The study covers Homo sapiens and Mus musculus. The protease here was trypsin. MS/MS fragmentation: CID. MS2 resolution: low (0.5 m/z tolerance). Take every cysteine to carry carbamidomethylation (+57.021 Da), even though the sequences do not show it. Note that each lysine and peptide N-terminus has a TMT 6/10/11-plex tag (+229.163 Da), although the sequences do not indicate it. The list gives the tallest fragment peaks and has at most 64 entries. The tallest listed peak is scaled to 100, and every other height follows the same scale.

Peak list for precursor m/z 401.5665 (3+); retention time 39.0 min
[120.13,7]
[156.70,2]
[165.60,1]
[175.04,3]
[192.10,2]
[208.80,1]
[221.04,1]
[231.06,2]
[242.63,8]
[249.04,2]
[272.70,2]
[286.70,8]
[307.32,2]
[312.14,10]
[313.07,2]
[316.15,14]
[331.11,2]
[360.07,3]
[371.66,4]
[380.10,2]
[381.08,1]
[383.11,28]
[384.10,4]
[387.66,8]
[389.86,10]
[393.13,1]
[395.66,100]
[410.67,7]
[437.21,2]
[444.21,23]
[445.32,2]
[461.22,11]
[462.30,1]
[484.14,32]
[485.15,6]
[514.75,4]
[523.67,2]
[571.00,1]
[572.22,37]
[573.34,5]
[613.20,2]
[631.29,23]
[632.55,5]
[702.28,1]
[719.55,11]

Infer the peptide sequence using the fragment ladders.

A precursor at m/z 401.5665 with charge 3+ means a neutral mass of 1201.678 Da.

Starting from water plus a proton (19.018), the y series reads from the C-terminus:
y1 175.04: +156.02 = R
y2 312.14: +137.10 = H
y3 383.11: +70.97 = A
y4 484.14: +101.03 = T
y5 631.29: +147.15 = F
MH+ minus the last y ion: 571.39 = a gap that may be R + W, after taking off the terminal +229.16 (this step gives no order)

Take a proton (1.007) as the start and read the b series from the N-terminus:
b1 331.11: +330.10 = T with the terminal +229.16
b2 444.21: +113.10 = L/I
b3 572.22: +128.01 = Q
b4 719.55: +147.33 = F

Peptide: TLQFTAHR | calculated mass: 1201.677 Da. Telling L from I takes more than these masses.

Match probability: 99%
Peaks accounted for: [(120.13, "Imm-F"), (175.04, "y1"), (242.63, "y4++"), (286.70, "b3++"), (312.14, "y2"), (316.15, "y5++"), (331.11, "b1"), (360.07, "b4++"), (383.11, "y3"), (384.10, "y3 M+1"), (395.66, "precursor-H2O+++"), (410.67, "b5++"), (444.21, "b2"), (445.32, "b2 M+1"), (484.14, "y4"), (485.15, "y4 M+1"), (514.75, "b7++"), (572.22, "b3"), (573.34, "b3 M+1"), (631.29, "y5"), (719.55, "b4")]